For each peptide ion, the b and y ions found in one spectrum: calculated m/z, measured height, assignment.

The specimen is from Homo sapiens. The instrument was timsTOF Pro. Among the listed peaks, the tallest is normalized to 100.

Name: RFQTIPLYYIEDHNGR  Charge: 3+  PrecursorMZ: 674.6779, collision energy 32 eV
(267.1452, 56) "b4++",
(346.1833, 21) "y3",
(420.7016, 71) "y7++",
(483.2422, 18) "y4",
(502.2332, 100) "y8++",
(510.2873, 20) "b8++",
(533.2831, 39) "b4",
(583.7649, 32) "y9++",
(598.2692, 68) "y5",
(646.3671, 32) "b5",
(648.3610, 66) "b10++",
(727.3118, 39) "y6",
(840.3959, 35) "y7",
(856.5040, 19) "b7",
(933.4626, 67) "y15++",
(1003.4592, 45) "y8",
(1019.5673, 24) "b8",
(1182.6306, 8) "b9"

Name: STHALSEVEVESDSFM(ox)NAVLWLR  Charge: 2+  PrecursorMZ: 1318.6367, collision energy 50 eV
(288.2030, 100) "y2",
(397.1830, 71) "b4",
(474.2823, 35) "y3",
(587.3664, 43) "y4",
(726.3417, 37) "b7",
(825.4101, 28) "b8",
(871.5148, 77) "y7",
(954.4527, 15) "b9",
(1252.6506, 46) "y10"

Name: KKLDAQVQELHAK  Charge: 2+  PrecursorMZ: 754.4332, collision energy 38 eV
(218.1499, 100) "y2",
(355.2088, 95) "y3",
(370.2813, 81) "b3",
(468.2929, 70) "y4",
(485.3082, 33) "b4",
(556.3453, 45) "b5",
(597.3355, 89) "y5",
(684.4039, 81) "b6",
(725.3940, 89) "y6",
(783.4723, 86) "b7",
(824.4625, 73) "y7",
(911.5309, 17) "b8",
(952.5211, 91) "y8",
(1023.5582, 73) "y9",
(1040.5735, 80) "b9",
(1138.5851, 80) "y10",
(1153.6576, 38) "b10",
(1251.6692, 83) "y11"

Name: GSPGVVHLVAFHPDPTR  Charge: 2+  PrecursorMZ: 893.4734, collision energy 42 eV
(299.1350, 14) "b4",
(373.2194, 100) "y3",
(398.2034, 66) "b5",
(488.2463, 32) "y4",
(497.2718, 42) "b6",
(585.2991, 43) "y5",
(634.3307, 32) "b7",
(722.3580, 24) "y6",
(747.4148, 28) "b8",
(846.4832, 42) "b9",
(869.4265, 5) "y7",
(917.5203, 27) "b10",
(940.4636, 23) "y8",
(1039.5320, 46) "y9",
(1064.5887, 29) "b11",
(1152.6160, 18) "y10",
(1201.6477, 21) "b12",
(1289.6749, 10) "y11",
(1388.7433, 13) "y12",
(1413.7274, 7) "b14"

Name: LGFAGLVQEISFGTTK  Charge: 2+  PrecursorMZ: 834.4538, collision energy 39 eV
(248.1605, 15) "y2",
(318.1812, 43) "b3",
(349.2082, 10) "y3",
(389.2183, 28) "b4",
(406.2296, 30) "y4",
(446.2398, 48) "b5",
(553.2980, 33) "y5",
(559.3239, 51) "b6",
(640.3301, 68) "y6",
(658.3923, 29) "b7",
(753.4141, 38) "y7",
(786.4509, 16) "b8",
(882.4567, 57) "y8",
(915.4935, 12) "b9",
(1010.5153, 100) "y9",
(1028.5775, 7) "b10",
(1109.5837, 70) "y10",
(1115.6095, 2) "b11",
(1222.6677, 18) "y11",
(1262.6780, 3) "b12",
(1279.6892, 26) "y12",
(1319.6995, 1) "b13",
(1350.7263, 13) "y13",
(1420.7471, 2) "b14",
(1497.7948, 1) "y14",
(1554.8163, 2) "y15"

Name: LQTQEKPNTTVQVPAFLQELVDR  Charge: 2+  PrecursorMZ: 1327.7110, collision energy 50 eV
(389.2143, 90) "y3",
(600.2988, 81) "b5",
(728.3937, 42) "b6",
(759.3995, 92) "y6",
(825.4465, 31) "b7",
(1040.5371, 100) "b9",
(1187.6418, 19) "y10",
(1240.6532, 94) "b11",
(1286.7103, 94) "y11",
(1513.8373, 83) "y13"

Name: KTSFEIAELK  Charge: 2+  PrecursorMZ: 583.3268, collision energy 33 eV
(260.1969, 27) "y2",
(389.2395, 39) "y3",
(460.2766, 71) "y4",
(573.3607, 100) "y5",
(593.2930, 70) "b5",
(702.4033, 59) "y6",
(706.3770, 38) "b6",
(777.4141, 58) "b7",
(849.4716, 43) "y7",
(906.4567, 66) "b8",
(936.5037, 34) "y8",
(1019.5408, 10) "b9",
(1037.5514, 47) "y9"

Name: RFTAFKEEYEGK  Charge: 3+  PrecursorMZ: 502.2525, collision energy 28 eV
(333.1768, 35) "y3",
(405.2245, 20) "b3",
(440.7374, 53) "b7++",
(441.7138, 64) "y7++",
(476.2616, 45) "b4",
(496.2402, 100) "y4",
(505.2587, 36) "b8++",
(586.7904, 40) "b9++",
(623.3300, 76) "b5",
(625.2828, 26) "y5",
(679.8224, 54) "b11++",
(751.4250, 22) "b6",
(754.3254, 15) "y6",
(880.4676, 43) "b7",
(882.4203, 24) "y7",
(1009.5101, 24) "b8"

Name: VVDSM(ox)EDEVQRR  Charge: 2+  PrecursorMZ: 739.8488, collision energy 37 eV
(401.2031, 77) "b4",
(459.2787, 76) "y3",
(558.3470, 76) "y4",
(677.2811, 60) "b6",
(687.3896, 100) "y5",
(802.4166, 80) "y6",
(921.3506, 51) "b8",
(1020.4190, 100) "b9",
(1165.5266, 50) "y9",
(1304.5787, 45) "b11"

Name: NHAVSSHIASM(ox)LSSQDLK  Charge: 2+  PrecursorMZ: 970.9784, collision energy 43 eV
(252.1091, 64) "b2",
(260.1969, 52) "y2",
(323.1462, 100) "b3",
(375.2238, 53) "y3",
(422.2146, 65) "b4",
(509.2467, 26) "b5",
(590.3144, 82) "y5",
(596.2787, 39) "b6",
(677.3464, 64) "y6",
(733.3376, 86) "b7",
(790.4305, 13) "y7",
(846.4217, 28) "b8",
(917.4588, 11) "b9",
(937.4659, 23) "y8",
(1024.4979, 22) "y9",
(1151.5262, 13) "b11",
(1208.6191, 12) "y11",
(1264.6102, 43) "b12",
(1345.6780, 35) "y12",
(1432.7101, 50) "y13"

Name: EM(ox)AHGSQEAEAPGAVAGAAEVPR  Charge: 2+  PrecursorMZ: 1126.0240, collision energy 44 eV
(371.2401, 100) "y3",
(485.1813, 70) "b4",
(542.2028, 59) "b5",
(571.3198, 55) "y5",
(699.3784, 91) "y7",
(957.3730, 47) "b9",
(997.5425, 61) "y11",
(1086.4156, 30) "b10",
(1094.5953, 70) "y12",
(1157.4528, 95) "b11",
(1165.6324, 50) "y13"

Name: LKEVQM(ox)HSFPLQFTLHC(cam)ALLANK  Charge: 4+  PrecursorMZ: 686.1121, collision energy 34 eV
(261.1557, 44) "y2",
(332.1928, 54) "y3",
(371.2289, 48) "b3",
(441.7287, 41) "b7++",
(445.2769, 16) "y4",
(463.7475, 63) "y8++",
(485.2448, 100) "b8++",
(558.3610, 35) "y5",
(558.7789, 39) "b9++",
(570.8134, 32) "y10++",
(598.3559, 34) "b5",
(629.3981, 63) "y6",
(644.3475, 31) "y11++",
(663.8474, 55) "b11++",
(708.3768, 32) "y12++",
(727.8766, 55) "b12++",
(745.3913, 14) "b6",
(764.9189, 33) "y13++",
(789.4287, 49) "y7",
(801.4109, 35) "b13++",
(813.4453, 89) "y14++",
(882.4502, 39) "b7",
(886.9794, 35) "y15++",
(926.4877, 49) "y8",
(930.4955, 32) "y16++",
(969.4822, 13) "b8",
(1039.5717, 15) "y9",
(1057.0215, 42) "b17++",
(1092.5400, 27) "b18++",
(1116.5507, 42) "b9",
(1140.6194, 14) "y10",
(1149.0822, 39) "b19++"